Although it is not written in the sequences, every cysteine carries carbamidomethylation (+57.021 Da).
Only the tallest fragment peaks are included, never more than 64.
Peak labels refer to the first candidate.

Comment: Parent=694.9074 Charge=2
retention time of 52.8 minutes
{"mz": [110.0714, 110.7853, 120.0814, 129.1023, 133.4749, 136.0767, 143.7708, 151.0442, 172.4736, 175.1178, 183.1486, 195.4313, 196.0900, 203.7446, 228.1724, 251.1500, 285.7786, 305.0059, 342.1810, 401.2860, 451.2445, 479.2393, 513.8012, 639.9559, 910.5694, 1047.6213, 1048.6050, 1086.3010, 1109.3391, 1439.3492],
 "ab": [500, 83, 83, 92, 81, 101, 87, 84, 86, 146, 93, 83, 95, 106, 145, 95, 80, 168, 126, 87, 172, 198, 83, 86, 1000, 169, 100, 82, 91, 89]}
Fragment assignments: 175.12 is y1+; 401.29 is y3+; 910.57 is y8+; 1047.62 is y9+; 342.18 is b3+; 479.24 is b4+; 451.24 is a4+; 251.15 is internal LH; 110.07 is immonium H
Call: MPLHPVAIELLR
Chance of being right: 90%
Modifications: none
Elemental formula: C64H109N17O15S
Explained intensity: 56%
Bonds covered: 4 of 11
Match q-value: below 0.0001
Protein: Putative threonylcarbamoyl-AMP synthase (Rv1301, P9WGC9)
Position in protein: 123-134
Precursor neutral mass: 1387.800 Da
Order taken from the database: M1-L3, P5-E9

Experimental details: Species of origin: Mycobacterium tuberculosis. Cells grown statically in Middlebrook 7H9 with OADC, bead-beating lysis, SDS/DTT, 1D SDS-PAGE, in-gel trypsin digestion (fractionated or total load), C18 cleanup; nano-LC C18 with Q Exactive HF, data-dependent top-25 HCD. Sample details: material: cells; medium: Middlebrook 7H9 with OADC; extract: whole-cell lysate, in-gel trypsin digest. Digestion enzyme: trypsin.